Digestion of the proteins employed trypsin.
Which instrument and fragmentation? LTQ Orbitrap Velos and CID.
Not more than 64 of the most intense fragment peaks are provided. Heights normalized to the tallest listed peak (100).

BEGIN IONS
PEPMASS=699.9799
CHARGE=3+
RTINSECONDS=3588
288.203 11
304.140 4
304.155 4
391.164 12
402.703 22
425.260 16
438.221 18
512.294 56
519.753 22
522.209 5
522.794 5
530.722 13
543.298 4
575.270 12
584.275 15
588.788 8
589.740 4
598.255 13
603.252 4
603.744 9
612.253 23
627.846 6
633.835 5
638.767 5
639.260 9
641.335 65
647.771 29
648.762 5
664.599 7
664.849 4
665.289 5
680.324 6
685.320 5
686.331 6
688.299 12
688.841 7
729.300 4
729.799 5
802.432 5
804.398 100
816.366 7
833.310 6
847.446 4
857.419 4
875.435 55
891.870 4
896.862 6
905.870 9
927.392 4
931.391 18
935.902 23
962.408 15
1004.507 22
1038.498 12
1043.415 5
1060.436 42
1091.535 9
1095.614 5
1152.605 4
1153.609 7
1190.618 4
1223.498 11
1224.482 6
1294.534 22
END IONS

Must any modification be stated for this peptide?
No, nothing to report.

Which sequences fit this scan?
1) NIGRDEMDEYAYESHLR [secure]

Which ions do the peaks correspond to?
{"y6": 804.40, "y5": 641.34, "y4": 512.29, "y7": 875.44, "b9": 1060.44, "b11^2": 647.77, "b10^2": 612.25, "y15^2": 935.90, "b11": 1294.53, "y6^2": 402.70, "y8^2": 519.75, "b8": 931.39, "y7^2": 438.22, "y3": 425.26, "b16^2": 962.41, "y9^2": 584.28, "b9^2": 530.72, "y8": 1038.50, "y9-H2O^2": 575.27, "y2": 288.20, "b10": 1223.50, "b15^2": 905.87, "b10-NH3^2": 603.74, "b11-NH3^2": 639.26, "b7": 816.37, "b15-H2O^2": 896.86, "b9-NH3^2": 522.21, "b12^2+i": 729.80, "b9-NH3": 1043.42, "b11-H2O^2": 638.77, "b6": 685.32, "y7-H2O": 857.42, "b12^2": 729.30, "y15-NH3^2": 927.39, "b10-H2O^2": 603.25}

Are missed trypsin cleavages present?
1; cleavage was missed after R4.

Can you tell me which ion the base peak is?
m/z 804.398 corresponds to y6, i.e. the last 6 residues (YESHLR), charge 1+.

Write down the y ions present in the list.
y2, y3, y4, y5, y6, y7, y8, y9 and y15.

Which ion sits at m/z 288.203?
The ion y2 gives the peak at m/z 288.203; it corresponds to the last 2 residues (LR), charge 1+.